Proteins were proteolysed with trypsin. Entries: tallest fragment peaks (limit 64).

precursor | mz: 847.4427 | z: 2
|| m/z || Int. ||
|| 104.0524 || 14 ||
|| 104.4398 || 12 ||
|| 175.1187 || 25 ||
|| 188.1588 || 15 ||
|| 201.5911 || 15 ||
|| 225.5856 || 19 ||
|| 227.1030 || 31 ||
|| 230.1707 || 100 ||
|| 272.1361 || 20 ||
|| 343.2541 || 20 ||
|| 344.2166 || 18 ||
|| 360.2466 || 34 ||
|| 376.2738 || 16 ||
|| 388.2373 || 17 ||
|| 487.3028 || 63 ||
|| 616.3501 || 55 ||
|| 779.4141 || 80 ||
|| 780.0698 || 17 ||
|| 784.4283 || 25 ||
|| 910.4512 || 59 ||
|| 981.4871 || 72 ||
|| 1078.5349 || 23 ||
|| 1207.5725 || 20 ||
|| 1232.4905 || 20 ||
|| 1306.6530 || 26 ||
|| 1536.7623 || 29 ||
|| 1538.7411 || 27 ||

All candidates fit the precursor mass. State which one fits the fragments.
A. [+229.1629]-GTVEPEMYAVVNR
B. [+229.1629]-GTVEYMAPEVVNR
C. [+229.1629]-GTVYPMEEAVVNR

B; [+229.1629]-GTVEYMAPEVVNR. b and y ion matches: 8 for A, 11 for B and 5 for C.

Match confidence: 99%
Fragment annotation: 230.1707 = tag ion, 779.4141 = b5, 981.4871 = b7, 487.3028 = b3, 910.4512 = b6, 616.3501 = b4, 360.2466 = a2, 227.1030 = int(PE), 1306.6530 = b10, 175.1187 = y1, 784.4283 = y7, 1078.5349 = b8, 272.1361 = y2-NH3, 1207.5725 = b9, 388.2373 = b2, 104.0524 = imm. M